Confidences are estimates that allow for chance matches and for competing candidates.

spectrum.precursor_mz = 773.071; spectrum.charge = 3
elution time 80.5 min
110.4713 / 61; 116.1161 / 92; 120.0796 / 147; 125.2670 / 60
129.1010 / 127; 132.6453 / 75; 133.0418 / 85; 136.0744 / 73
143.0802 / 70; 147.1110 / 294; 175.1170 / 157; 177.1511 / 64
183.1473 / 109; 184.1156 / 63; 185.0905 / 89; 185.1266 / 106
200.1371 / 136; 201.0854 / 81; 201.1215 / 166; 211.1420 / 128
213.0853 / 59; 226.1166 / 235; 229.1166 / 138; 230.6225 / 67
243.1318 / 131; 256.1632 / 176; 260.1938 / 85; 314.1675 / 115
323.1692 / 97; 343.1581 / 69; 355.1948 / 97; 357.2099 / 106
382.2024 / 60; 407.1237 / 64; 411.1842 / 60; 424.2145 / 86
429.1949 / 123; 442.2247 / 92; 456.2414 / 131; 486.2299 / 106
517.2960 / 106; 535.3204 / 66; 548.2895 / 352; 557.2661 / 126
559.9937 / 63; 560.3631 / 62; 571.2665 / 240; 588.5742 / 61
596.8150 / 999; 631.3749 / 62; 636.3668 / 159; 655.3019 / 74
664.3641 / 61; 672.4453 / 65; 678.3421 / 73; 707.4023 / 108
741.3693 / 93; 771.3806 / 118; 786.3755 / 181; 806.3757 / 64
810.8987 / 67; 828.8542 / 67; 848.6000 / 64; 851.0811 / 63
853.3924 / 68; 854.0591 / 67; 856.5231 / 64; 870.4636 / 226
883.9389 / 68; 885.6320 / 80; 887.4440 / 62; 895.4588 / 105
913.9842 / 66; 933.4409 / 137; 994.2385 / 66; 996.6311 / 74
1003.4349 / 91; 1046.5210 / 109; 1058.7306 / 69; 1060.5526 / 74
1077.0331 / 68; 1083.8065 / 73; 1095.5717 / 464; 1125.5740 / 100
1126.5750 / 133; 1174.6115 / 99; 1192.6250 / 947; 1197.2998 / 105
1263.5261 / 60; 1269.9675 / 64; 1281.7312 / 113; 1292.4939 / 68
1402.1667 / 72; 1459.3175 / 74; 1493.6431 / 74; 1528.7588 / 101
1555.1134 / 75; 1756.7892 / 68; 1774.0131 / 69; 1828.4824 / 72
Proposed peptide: AAIEADISGSPLPPQYATQFLK (firm)
Bond coverage: 13 of 21 | From protein: Acrosomal protein KIAA1210 (KIAA1210, Q9ULL0) | Residues: 1142-1163 | Precursor neutral mass: 2316.191 Da | Order taken from the database: E4-A5, I7-S8, G9-L12, P14-Q15, Q19-F20
Annotated peaks: 120.0796: imm F | 129.1010: y1-H2O | 136.0744: imm Y | 143.0802: b2 | 147.1110: y1 | 183.1473: internal-PL-CO | 185.0905: internal-SP | 185.1266: internal-AI | 201.0854: internal-EA | 201.1215: internal-IS | 211.1420: internal-PL | 226.1166: internal-PQ | 229.1166: internal-DI | 243.1318: internal-IE | 256.1632: b3 | 260.1938: y2 | 314.1675: internal-AIE | 323.1692: internal-PPQ | 355.1948: internal-GSPL | 429.1949: internal-IEAD | 456.2414: b5 | 486.2299: internal-PPQY | 535.3204: y4 | 548.2895: y9(2+) | 557.2661: internal-PPQYA | 571.2665: b6 | 596.8150: y10(2+) | 636.3668: y5 | 707.4023: y6 | 771.3806: b8 | 870.4636: y7 | 1095.5717: y9 | 1125.5740: b12 | 1126.5750: b12 M+1 | 1174.6115: y10-H2O | 1192.6250: y10

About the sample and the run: Sampled organism(s): Homo sapiens. Proteins were proteolysed with trypsin. These are HCD spectra.